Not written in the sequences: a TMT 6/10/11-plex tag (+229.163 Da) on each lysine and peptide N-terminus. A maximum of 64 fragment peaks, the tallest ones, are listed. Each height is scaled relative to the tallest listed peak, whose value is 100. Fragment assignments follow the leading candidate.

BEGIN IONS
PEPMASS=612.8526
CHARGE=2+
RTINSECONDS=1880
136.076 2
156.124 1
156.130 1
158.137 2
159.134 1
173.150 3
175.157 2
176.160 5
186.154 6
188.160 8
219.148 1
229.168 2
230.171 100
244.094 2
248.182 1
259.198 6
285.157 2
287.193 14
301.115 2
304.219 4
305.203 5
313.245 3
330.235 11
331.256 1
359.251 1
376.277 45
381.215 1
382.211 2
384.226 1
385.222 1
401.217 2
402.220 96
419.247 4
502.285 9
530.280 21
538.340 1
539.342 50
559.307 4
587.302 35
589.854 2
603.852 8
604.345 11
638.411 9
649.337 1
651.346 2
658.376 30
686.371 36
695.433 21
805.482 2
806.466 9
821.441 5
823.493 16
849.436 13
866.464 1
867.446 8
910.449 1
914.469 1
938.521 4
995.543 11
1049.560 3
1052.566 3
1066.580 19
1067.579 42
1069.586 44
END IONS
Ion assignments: y1 +K = 376.277; y2 +Y = 539.342; y3 +V = 638.411; y4 +G = 695.433; y5 +Q = 823.493; y6 +D = 938.521; b1 +G = 287.193; b2 +D = 402.220; b3 +Q = 530.280; b4 +G = 587.302; b5 +V = 686.371; b6 +Y = 849.436; y1-NH3 = 359.251; y5-NH3 = 806.466; a1 = 259.198; a3 = 502.285; a4 = 559.307; a5 = 658.376; a6 = 821.441; precursor-H2O++ = 603.852; precursor-NH3++ = 604.345; int DQ = 244.094; int QGV = 285.157; int DQG = 301.115; imm. Y = 136.076; tag ion = 230.171
Putative peptide: GDQGVYK, very high, 99%
PTMs: only the fixed ones | Precursor mass error: -0.8 ppm | Cleavages seen: 6 of 6 | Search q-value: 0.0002 | From protein: Protein Obscurin (Obsc, A8DYP0) | Taxon: Drosophila melanogaster | Residues the ladder does not order: none

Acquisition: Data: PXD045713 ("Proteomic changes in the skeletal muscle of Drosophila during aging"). The sample was taken from Drosophila melanogaster. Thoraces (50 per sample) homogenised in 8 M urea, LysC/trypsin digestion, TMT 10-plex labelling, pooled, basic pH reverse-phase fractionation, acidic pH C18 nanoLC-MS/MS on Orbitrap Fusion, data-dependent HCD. Conditions of this sample: run type: fraction series; strain: w1118; material: thorax (skeletal muscle), male; mixed conditions: age 1 week and 8 weeks; fraction: 12. The sample was digested using trypsin. MS/MS on Orbitrap Fusion, fragmentation by HCD.